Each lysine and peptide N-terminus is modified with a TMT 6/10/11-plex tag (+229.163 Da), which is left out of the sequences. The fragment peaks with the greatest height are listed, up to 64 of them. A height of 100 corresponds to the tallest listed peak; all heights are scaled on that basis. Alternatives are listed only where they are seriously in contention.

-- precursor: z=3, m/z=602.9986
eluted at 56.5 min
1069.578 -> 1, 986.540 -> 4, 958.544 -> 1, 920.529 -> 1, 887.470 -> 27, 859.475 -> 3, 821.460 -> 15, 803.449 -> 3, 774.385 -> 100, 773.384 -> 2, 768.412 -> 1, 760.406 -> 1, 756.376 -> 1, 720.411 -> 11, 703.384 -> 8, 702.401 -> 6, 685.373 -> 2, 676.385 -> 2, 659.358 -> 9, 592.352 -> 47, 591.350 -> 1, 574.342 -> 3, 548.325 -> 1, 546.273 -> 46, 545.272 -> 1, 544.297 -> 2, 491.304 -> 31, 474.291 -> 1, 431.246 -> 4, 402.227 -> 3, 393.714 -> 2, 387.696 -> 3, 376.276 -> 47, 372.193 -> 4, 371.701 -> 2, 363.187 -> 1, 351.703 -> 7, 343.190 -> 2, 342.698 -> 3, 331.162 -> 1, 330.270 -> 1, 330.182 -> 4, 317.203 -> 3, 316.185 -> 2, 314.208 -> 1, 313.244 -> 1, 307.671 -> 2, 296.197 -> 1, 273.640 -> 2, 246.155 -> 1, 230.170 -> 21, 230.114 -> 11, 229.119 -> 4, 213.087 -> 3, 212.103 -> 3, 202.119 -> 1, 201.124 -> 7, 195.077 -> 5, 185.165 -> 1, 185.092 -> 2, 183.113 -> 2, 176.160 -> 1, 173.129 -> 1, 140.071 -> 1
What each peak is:
ion	m/z
y1 +K	376.276
y2 +D	491.304
y2^2	246.155
y3 +T	592.352
y4 +Q	720.411
y5 +T	821.460
y6 +V	920.529
b1 +S	317.203
b2 +N	431.246
b3 +D	546.273
b4 +I	659.358
b5 +D	774.385
b6 +L	887.470
b7 +V	986.540
y3-18	574.342
y4-18	702.401
y4-17	703.384
y4-18^2	351.703
y5-18	803.449
y5-18^2	402.227
b5-18	756.376
b8-18	1069.578
a6	859.475
a7	958.544
VT-28 internal	173.129
VT-18 internal	183.113
VT internal	201.124
TQ-28 internal	202.119
TQ-18 internal	212.103
DI internal	229.119
TQ internal	230.114
LVT-18 internal	296.197
LVT internal	314.208
TQT internal	331.162
whole tag	230.170
Plausible peptides:
1. SNDIDLVTQTDK (confidence 99%)
Molecular formula: C71[13C]8H133N17[15N]2O28; Calculated mass: 1805.9777 Da; Mass error: -2.0 ppm; Explained intensity: 89%; Bond coverage: 11 of 11; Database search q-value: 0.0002; Organism: Drosophila melanogaster

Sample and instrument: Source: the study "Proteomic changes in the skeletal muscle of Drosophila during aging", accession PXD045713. Sample from Drosophila melanogaster. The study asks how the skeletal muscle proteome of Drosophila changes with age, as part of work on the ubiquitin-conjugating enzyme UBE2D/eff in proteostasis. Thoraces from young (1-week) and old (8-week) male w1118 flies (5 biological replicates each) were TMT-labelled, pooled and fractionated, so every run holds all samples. The sample: run type: fraction series; strain: w1118; material: thorax (skeletal muscle), male; mixed conditions: age 1 week and 8 weeks; fraction: 5. Digestion protease: trypsin. For these measurements the instrument was Orbitrap Fusion and fragmentation was done by HCD.